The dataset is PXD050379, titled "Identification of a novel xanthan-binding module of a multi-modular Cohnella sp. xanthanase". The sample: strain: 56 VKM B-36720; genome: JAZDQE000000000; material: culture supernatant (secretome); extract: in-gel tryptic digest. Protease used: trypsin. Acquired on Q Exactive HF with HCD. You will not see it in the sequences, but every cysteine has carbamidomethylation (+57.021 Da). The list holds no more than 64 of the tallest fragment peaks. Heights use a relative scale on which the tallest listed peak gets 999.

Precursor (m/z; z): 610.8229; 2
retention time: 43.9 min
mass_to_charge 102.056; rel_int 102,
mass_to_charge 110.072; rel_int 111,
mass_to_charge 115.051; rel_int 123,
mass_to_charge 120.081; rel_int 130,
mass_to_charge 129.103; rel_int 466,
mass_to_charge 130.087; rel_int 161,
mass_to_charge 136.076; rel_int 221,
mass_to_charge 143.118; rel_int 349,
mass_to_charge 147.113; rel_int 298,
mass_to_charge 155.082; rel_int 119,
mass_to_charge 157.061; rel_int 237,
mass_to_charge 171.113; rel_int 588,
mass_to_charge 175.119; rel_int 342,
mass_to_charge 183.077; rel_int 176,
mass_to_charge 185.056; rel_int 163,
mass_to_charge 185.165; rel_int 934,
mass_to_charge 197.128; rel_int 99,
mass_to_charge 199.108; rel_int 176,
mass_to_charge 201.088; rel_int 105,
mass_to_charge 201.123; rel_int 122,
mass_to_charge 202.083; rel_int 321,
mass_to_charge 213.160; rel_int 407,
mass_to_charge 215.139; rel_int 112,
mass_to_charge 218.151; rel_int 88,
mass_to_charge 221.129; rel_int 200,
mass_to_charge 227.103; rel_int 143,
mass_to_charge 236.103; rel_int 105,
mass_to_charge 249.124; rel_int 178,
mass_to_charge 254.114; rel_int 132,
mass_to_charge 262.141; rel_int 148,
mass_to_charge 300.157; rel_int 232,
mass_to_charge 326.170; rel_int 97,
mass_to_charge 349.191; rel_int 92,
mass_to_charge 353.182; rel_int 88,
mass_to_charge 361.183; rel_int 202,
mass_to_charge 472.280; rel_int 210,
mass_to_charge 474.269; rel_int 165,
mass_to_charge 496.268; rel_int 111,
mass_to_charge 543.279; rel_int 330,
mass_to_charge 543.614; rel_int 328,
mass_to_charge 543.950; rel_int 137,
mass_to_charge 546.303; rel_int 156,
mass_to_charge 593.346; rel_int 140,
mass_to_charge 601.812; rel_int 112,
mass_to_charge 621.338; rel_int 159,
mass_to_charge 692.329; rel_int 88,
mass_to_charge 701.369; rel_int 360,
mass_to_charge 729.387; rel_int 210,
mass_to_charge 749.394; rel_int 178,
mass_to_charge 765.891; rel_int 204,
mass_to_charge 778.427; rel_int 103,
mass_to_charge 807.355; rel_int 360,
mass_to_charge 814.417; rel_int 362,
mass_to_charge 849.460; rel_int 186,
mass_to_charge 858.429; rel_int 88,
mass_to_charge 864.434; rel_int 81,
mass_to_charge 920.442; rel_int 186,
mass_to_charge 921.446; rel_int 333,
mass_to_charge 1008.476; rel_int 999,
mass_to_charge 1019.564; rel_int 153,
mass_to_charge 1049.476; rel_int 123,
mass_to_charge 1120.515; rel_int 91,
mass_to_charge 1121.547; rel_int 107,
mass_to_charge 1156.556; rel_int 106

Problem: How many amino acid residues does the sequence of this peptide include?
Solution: It has 11 residues.

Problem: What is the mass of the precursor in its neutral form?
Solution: 1219.631 Da. Working: subtract the proton mass 1.00728 from the m/z, then multiply by 2.

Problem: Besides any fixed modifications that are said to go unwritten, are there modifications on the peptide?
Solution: No.

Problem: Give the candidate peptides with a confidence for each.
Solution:
#1 VLSGDQFIADR (prob. 99%)

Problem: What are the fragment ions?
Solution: 175.119 -> y1, 361.183 -> y3, 474.269 -> y4, 621.338 -> y5, 749.394 -> y6, 921.446 -> y8, 1008.476 -> y9, 213.160 -> b2, 185.165 -> a2, 601.812 -> precursor-H2O++, 120.081 -> imm(F)
Probable second peptide in the scan: VAELDDDLMAK, 2+, precursor 610.30. Ions: 147.113 -> y1, 171.113 -> b2, 218.151 -> y2, 300.157 -> b3, 349.191 -> y3, 692.329 -> y6, 807.355 -> y7, 920.442 -> y8, 1120.515 -> y10